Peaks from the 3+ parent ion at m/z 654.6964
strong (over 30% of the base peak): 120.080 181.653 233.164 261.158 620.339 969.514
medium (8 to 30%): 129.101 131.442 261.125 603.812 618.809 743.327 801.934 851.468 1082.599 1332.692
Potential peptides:
  LFVLDYHDLLLPYVNK: 0.90
Formula: C96H144N20O24
Precursor error: +0.6 ppm
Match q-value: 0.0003
Observed mass: 1961.067 Da
Identified fragments: {"y5": 620.339, "b2": 261.158, "b13++": 801.934, "b14++": 851.468, "y1-H2O": 129.101, "a2": 233.164, "internal-PY": 261.125, "imm. F": 120.080}

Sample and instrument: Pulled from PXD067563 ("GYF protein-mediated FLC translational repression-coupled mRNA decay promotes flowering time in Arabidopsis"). The origin of the sample is Arabidopsis thaliana. Conditions of this sample: material: seedlings; time: 1 week old; genotype: gyf-1 complemented with pGYF1-GYF1-GFP; treatment: GFP-Trap pull-down; extract: GFP-Trap immunoprecipitate, on-bead digest. Enzyme used for proteolysis: trypsin. Fragmentation: HCD; instrument: Orbitrap Eclipse.